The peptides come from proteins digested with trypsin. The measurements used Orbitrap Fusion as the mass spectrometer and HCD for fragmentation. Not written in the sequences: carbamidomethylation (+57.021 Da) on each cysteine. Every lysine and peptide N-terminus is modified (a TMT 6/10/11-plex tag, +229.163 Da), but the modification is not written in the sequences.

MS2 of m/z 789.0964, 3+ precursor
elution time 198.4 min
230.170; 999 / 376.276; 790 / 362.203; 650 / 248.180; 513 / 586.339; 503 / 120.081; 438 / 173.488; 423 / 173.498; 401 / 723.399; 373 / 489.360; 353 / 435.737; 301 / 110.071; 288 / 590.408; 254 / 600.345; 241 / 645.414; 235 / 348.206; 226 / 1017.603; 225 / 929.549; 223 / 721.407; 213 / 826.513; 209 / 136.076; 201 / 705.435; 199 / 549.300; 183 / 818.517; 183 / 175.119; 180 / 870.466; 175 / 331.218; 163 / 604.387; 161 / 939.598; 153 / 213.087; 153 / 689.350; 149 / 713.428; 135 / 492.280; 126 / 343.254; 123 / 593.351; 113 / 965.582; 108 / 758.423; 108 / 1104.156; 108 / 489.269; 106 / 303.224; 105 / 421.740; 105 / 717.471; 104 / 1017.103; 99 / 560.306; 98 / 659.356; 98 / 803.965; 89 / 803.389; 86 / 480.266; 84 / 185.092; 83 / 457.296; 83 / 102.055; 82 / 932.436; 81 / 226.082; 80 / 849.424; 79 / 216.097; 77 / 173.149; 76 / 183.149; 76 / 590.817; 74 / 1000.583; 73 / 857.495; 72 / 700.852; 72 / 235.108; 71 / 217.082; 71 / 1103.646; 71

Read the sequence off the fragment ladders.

Precursor m/z 789.0964 at 3+ works out to 2364.267 Da neutral mass.

Take water plus a proton (19.018) as the start and read the y series from the C-terminus:
y1 376.276: +357.258 = K(+229.16)
y2 489.360: +113.084 = L/I
y3 590.408: +101.048 = T
y4 705.435: +115.027 = D
y5 818.517: +113.082 = L/I
y6 965.582: +147.065 = F
Remainder from the last y ion to MH+: 1399.69 = a gap, not read here

b series, N-terminal residue first, counted from a proton (1.007):
b1 343.254: +342.247 = L/I with the terminal +229.16
b2 457.296: +114.042 = N
b3 586.339: +129.043 = E
b4 723.399: +137.060 = H
b5 870.466: +147.067 = F

The complement of y 965.582 lies 530.23 from b 870.466: a gap, not read here

Partial sequence: LNEHF{530.23}FLDTLK. Each L may be isoleucine.

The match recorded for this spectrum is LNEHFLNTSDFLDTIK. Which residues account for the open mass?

LNTSD weighs 530.234, for the gap of 530.23.
The whole peptide comes to 2364.273 Da, against 2364.267 measured.

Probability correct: 0.99
Peaks accounted for:
| m/z | ion |
|---|---|
| 230.170 | cleaved tag |
| 376.276 | y1 |
| 362.203 | b4++ |
| 586.339 | b3 |
| 120.081 | Imm-F |
| 723.399 | b4 |
| 489.360 | y2 |
| 435.737 | b5++ |
| 110.071 | Imm-H |
| 590.408 | y3 |
| 705.435 | y4 |
| 549.300 | b7++ |
| 818.517 | y5 |
| 870.466 | b5 |
| 492.280 | b6++ |
| 343.254 | b1 |
| 965.582 | y6 |
| 457.296 | b2 |
| 102.055 | Imm-E |
| 216.097 | NT internal |
| 590.817 | b8-H2O++ |
| 700.852 | b10++ |
| 217.082 | DT internal |